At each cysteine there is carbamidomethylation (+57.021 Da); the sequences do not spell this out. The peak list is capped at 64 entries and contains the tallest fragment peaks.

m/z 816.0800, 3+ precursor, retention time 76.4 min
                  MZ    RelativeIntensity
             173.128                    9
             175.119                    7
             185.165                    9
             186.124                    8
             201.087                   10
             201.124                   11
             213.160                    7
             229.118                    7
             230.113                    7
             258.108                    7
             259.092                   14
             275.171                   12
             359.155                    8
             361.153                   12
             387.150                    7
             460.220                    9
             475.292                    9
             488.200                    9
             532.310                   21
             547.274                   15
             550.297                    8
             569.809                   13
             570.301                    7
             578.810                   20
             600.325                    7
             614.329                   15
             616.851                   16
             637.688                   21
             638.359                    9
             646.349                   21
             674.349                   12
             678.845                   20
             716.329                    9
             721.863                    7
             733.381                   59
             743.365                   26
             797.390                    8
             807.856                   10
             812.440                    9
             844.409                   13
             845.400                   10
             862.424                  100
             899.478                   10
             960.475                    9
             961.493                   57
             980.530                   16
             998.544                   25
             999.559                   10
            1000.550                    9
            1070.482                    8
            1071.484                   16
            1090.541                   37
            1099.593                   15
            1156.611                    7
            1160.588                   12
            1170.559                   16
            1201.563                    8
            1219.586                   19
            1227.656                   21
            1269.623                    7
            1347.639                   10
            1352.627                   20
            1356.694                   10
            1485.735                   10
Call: (carb)-LVKGHAYSVTGAEEVESNGSLQK, probability 95%
Elemental formula: C104H168N30O38
Monoisotopic mass: 2445.2136 Da
Cleavages seen: 14 of 22
Precursor neutral mass: 2445.218 Da
Order not shown by the fragments: L1-Y7, S20-L21, Q22-K23
Peak identities:
862.42	y8
733.38	y7
961.49	y9
1090.54	y10
743.37	b14^2
998.54	b9
532.31	y5
646.35	y6
1227.66	b12
678.85	b13^2
578.81	b11^2
1219.59	y11
980.53	b9-18
1099.59	b10
614.33	b12^2
259.09	EE internal
844.41	y8-18
569.81	b11-18^2
275.17	y2
201.12	VT internal
1485.74	b14
899.48	b8
201.09	AE internal
1347.64	y13
845.40	y8-17
1356.69	b13
173.13	VT-28 internal
716.33	y14-17^2
475.29	y4
812.44	b7
359.16	TGAE internal
186.12	KG internal
1201.56	y11-18
550.30	b10^2
258.11	GAE internal
229.12	EV internal
1156.61	b11
387.15	GAEE internal
570.30	b11-17^2
230.11	TGA internal

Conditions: The sample was sourced from Homo sapiens. Sample details: material: glioblastoma cell line cells. Fragmentation was carried out by HCD.